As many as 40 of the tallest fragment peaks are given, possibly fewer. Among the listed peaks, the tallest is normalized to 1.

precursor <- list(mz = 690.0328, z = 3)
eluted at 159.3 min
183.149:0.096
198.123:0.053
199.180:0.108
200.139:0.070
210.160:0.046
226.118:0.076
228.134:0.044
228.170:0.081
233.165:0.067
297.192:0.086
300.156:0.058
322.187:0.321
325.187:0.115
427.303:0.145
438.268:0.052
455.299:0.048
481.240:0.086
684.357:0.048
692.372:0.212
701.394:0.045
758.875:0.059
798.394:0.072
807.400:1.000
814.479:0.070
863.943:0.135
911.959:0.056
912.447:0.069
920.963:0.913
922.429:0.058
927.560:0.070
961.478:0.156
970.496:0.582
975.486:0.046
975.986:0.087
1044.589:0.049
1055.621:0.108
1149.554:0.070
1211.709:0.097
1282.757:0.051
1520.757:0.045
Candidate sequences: unassigned
Measured neutral mass: 2067.077 Da

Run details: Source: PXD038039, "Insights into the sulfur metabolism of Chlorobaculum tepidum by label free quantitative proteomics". The analysed material came from Chlorobaculum tepidum TLS. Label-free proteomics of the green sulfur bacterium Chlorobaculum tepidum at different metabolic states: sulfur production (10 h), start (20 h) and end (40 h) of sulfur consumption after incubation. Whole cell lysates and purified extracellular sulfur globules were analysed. Experimental condition: material: whole cell lysate; time: 40 hours post incubation. Enzymatic digestion was performed using trypsin. Fragmented by HCD.